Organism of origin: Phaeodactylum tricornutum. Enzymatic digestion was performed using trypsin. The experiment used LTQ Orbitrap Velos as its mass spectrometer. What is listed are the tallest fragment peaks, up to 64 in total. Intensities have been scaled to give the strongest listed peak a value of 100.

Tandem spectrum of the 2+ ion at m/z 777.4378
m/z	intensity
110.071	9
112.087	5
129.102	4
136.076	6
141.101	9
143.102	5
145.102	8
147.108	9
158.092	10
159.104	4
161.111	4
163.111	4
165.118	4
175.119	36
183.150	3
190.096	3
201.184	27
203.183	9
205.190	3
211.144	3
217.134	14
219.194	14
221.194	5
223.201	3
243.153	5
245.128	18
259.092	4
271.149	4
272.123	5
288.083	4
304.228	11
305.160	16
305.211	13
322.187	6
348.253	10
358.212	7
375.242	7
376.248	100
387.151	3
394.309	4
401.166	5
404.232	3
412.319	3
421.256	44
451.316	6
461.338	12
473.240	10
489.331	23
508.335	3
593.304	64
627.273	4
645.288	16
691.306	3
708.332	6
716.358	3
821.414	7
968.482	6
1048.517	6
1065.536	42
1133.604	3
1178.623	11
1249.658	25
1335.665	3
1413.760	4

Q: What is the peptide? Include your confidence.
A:
- [iTRAQ8plex]-ALPFLDGDVFR	99%

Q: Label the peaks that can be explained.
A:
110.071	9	?
112.087	5	Imm-R-NH3
129.102	4	?
136.076	6	?
141.101	9	?
143.102	5	?
145.102	8	?
147.108	9	?
158.092	10	y1-NH3
159.104	4	?
161.111	4	?
163.111	4	?
165.118	4	?
175.119	36	y1
183.150	3	internal LP-CO
190.096	3	?
201.184	27	?
203.183	9	?
205.190	3	?
211.144	3	internal LP
217.134	14	internal PF-CO
219.194	14	?
221.194	5	?
223.201	3	?
243.153	5	?
245.128	18	internal PF
259.092	4	?
271.149	4	?
272.123	5	internal GDV
288.083	4	internal DGD
304.228	11	?
305.160	16	y2-NH3
305.211	13	tag ion
322.187	6	y2
348.253	10	a1
358.212	7	internal LPF
375.242	7	?
376.248	100	b1
387.151	3	internal DGDV
394.309	4	?
401.166	5	internal LDGD
404.232	3	y3-NH3
412.319	3	?
421.256	44	y3
451.316	6	?
461.338	12	a2
473.240	10	internal PFLD
489.331	23	b2
508.335	3	?
593.304	64	y5
627.273	4	?
645.288	16	internal PFLDGD
691.306	3	y6-NH3
708.332	6	y6
716.358	3	?
821.414	7	y7
968.482	6	y8
1048.517	6	y9-NH3
1065.536	42	y9
1133.604	3	b8
1178.623	11	y10
1249.658	25	?
1335.665	3	?
1413.760	4	?

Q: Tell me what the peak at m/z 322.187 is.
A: Peak m/z 322.187 -> y2: the last 2 residues (FR), charge 1+.

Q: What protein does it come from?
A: SPX domain-containing protein (PTTT1_LOCUS46972, A0A8J9TLM3), residues 213 to 223.

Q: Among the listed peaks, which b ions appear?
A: b1, b2 and b8.

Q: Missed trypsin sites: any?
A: Missed cleavages: none.